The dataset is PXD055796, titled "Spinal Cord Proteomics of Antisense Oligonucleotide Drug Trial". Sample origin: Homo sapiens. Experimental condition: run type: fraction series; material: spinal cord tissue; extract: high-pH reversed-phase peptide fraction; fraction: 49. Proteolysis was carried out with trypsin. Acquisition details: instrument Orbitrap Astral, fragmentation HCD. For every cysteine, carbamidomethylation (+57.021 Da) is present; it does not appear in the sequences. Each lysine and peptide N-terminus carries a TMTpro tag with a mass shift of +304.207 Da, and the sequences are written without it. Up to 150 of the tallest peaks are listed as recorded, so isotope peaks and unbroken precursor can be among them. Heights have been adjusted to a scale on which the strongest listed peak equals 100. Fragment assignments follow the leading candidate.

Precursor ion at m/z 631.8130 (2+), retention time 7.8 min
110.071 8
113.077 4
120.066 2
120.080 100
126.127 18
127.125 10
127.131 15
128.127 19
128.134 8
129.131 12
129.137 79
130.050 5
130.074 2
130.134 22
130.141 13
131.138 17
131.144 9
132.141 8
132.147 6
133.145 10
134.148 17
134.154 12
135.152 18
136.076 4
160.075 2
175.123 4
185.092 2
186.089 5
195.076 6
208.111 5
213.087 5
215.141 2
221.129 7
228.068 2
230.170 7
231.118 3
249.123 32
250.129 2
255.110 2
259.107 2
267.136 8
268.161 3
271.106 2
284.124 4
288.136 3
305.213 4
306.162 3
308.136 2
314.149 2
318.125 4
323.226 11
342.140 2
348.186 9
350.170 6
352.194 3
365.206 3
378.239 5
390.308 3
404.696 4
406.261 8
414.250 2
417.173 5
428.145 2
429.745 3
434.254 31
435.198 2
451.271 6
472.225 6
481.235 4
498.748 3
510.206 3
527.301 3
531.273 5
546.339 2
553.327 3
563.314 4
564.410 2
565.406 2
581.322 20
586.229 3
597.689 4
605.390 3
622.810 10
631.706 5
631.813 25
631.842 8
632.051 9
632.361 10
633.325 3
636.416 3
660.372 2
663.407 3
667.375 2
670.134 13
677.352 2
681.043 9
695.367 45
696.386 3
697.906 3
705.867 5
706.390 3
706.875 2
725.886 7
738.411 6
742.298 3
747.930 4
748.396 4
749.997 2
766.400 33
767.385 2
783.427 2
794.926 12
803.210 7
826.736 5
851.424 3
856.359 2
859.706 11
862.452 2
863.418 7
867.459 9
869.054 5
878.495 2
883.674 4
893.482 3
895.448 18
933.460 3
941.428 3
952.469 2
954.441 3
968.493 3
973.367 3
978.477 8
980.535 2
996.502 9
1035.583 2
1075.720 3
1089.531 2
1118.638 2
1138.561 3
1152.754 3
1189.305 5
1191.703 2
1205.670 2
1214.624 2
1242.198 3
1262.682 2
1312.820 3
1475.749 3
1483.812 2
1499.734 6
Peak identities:
* 120.07 = y1
* 267.14 = y2
* 434.25 = b1
* 581.32 = b2
* 695.37 = b3
* 766.40 = b4
* 895.45 = b5
* 996.50 = b6
* 249.12 = y2-H2O
* 350.17 = y3-H2O
* 563.31 = b2-H2O
* 677.35 = b3-H2O
* 748.40 = b4-H2O
* 978.48 = b6-H2O
* 406.26 = a1
* 553.33 = a2
* 667.38 = a3
* 738.41 = a4
* 622.81 = parent-H2O 2+
* 631.81 = parent 2+
* 120.08 = immonium F
* 305.21 = cleaved tag
* 126.13 = reporter ion
* 127.13 = reporter ion
* 127.13 = reporter ion
* 128.13 = reporter ion
* 128.13 = reporter ion
* 129.13 = reporter ion
* 129.14 = reporter ion
* 130.13 = reporter ion
* 130.14 = reporter ion
* 131.14 = reporter ion
* 131.14 = reporter ion
* 132.14 = reporter ion
* 132.15 = reporter ion
* 133.15 = reporter ion
* 134.15 = reporter ion
* 134.15 = reporter ion
* 135.15 = reporter ion
* 250.13 = y2-H2O 13C
Call: EFNAETFT
ID confidence: near certain, 99%
Chemical formula: C51[13C]7H84N10[15N]2O19
Intensity explained: 60%
Bond coverage: 7 of 7
From protein: Albumin (ALB, P02768)
Protein positions: 525-532
Species: Homo sapiens
Measured neutral mass: 1261.611 Da
Peptide ends: one end was not made by the enzyme
Residues the ladder does not order: none